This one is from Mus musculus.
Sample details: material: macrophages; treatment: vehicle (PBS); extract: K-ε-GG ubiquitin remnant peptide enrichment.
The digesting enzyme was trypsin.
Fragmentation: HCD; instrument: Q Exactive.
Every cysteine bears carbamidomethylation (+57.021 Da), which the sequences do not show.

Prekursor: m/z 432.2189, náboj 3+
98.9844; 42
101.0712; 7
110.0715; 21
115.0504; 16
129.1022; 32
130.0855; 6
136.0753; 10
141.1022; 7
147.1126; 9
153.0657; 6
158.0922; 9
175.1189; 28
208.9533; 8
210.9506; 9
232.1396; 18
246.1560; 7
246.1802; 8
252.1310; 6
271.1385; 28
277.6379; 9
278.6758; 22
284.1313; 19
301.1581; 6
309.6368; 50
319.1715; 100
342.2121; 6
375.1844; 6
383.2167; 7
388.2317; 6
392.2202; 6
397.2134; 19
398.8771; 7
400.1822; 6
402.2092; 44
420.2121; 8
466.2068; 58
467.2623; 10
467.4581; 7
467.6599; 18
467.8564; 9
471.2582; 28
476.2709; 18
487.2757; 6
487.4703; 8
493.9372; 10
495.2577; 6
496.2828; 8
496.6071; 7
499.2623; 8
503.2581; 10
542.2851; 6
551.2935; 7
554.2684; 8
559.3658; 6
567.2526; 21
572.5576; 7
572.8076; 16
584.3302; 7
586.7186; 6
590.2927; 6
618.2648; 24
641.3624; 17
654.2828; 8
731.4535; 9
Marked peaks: y1-NH3 = 158.0922; y1 = 175.1189; y2 = 232.1396; y5-CH4SO++ = 252.1310; y5++ = 284.1313; y3-H2O = 301.1581; y3 = 319.1715; b2 = 342.2121; y4-CH4SO = 402.2092; y4 = 466.2068; b3 = 471.2582; y5-CH4SO = 503.2581; y5 = 567.2526; b4 = 584.3302; b5 = 641.3624; y6 = 654.2828
Candidate: VK[GG]EIGSTM[Oxidation]SGR
Certainty: 0.99
Share of listed intensity explained: 40%
Cleavages seen: 9 of 10
Precursor neutral mass: 1293.635 Da
Order not fixed by the main ion series: V1-K2